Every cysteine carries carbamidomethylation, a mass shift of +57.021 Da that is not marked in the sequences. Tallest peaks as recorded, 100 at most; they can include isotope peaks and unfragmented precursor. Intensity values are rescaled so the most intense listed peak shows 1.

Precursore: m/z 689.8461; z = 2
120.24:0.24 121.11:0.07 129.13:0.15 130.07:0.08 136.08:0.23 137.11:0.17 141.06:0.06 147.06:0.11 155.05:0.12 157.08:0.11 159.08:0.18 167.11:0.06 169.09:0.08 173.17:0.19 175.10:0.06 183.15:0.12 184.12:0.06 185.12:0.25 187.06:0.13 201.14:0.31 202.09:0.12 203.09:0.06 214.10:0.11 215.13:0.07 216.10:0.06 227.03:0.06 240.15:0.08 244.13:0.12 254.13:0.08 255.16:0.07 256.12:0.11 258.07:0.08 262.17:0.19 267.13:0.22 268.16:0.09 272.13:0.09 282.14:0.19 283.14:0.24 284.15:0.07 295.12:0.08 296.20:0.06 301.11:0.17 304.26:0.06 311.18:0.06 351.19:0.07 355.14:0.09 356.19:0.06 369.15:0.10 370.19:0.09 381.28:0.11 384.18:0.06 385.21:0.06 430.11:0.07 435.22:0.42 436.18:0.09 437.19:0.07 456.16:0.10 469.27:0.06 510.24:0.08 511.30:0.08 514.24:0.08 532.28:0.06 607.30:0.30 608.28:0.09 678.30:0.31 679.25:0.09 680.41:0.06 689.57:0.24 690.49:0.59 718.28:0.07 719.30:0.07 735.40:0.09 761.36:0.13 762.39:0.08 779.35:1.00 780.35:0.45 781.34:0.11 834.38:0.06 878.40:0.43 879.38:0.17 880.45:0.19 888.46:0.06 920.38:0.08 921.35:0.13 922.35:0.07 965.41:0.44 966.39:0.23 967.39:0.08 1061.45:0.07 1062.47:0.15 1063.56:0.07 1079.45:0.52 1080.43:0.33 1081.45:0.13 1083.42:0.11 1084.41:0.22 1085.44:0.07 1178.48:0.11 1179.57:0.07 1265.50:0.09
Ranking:
- LSVNSVTAGDYSR[+10.0083] 99%
Modifications: a heavy SILAC label on R13
Molecular formula: C51[13C]6H93N13[15N]4O22
Theoretical neutral mass: 1377.6764 Da
Explained intensity: 49%
Protein: Translin (TSN, Q15631)
Protein positions: 154-166
Observed mass: 1377.678 Da
Matched peaks: Imm-Y 136.08, y1-H2O+ 167.11, a2+ 173.17, b2-H2O+ 183.15, y1+ 185.12, b2+ 201.14, y2-H2O+ 254.13, y2+ 272.13, b3-H2O+ 282.14, y3+ 435.22, y3+ M+1 436.18, y4-H2O+ 532.28, y5+ 607.30, y5+ M+1 608.28, y6+ 678.30, y6+ M+1 679.25, y7-H2O+ 761.36, y7+ 779.35, y7+ M+1 780.35, y8+ 878.40, y8+ M+1 879.38, y9+ 965.41, y9+ M+1 966.39, y10-H2O+ 1061.45, y10-NH3+ 1062.47, y10-NH3+ M+1 1063.56, y10+ 1079.45, y10+ M+1 1080.43, y11+ 1178.48, y11+ M+1 1179.57, y12+ 1265.50

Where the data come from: Species of origin: Homo sapiens. Note that the instrument was Orbitrap Fusion. Expect fragment mass errors of up to 0.5 m/z.